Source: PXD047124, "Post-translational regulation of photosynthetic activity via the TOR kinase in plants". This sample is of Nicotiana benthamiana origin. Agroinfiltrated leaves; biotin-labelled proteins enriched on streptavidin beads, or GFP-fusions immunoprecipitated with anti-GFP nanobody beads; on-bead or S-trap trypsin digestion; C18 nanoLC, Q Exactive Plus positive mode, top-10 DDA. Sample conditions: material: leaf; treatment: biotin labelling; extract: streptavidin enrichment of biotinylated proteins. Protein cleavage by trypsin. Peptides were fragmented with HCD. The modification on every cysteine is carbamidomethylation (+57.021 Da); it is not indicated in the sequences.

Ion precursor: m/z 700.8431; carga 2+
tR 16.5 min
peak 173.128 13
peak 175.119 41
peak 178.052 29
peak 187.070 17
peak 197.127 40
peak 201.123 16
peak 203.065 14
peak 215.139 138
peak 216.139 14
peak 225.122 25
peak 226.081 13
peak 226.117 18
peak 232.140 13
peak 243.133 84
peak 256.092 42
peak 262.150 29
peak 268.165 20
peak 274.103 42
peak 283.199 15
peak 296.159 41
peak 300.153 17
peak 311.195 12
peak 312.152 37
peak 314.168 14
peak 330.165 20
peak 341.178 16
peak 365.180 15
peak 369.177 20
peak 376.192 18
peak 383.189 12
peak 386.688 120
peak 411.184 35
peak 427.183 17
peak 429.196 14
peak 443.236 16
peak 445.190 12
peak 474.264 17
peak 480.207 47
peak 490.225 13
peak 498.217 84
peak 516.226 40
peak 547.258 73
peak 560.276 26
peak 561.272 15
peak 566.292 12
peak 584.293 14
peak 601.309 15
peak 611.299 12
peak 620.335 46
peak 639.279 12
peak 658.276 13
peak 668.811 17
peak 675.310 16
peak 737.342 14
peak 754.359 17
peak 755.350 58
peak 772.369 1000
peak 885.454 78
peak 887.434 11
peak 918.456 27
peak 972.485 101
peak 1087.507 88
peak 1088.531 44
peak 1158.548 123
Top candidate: ELADSLPQGNSNR (secure, 99%)
Calculated mass: 1399.6692 Da; Precursor error: +1.8 ppm; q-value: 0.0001; Observed mass: 1399.672 Da; Stretches of unproven order: E1-L2, G9-N10, S11-N12
Fragment ions:
mz,ion
173.128,int SL-28
175.119,y1
187.070,int AD
201.123,int SL
203.065,int DS
215.139,a2
225.122,b2-18
226.117,int PQ
243.133,b2
256.092,int ADS-18
274.103,int ADS
296.159,b3-18
300.153,int LAD
314.168,b3
376.192,y3
386.688,y7^2+
411.184,b4-18
429.196,b4
443.236,y8^2+
498.217,b5-18
516.226,b5
547.258,y5
611.299,b6-18
675.310,y6
754.359,y7-18
755.350,y7-17
772.369,y7
885.454,y8
972.485,y9
1087.507,y10
1158.548,y11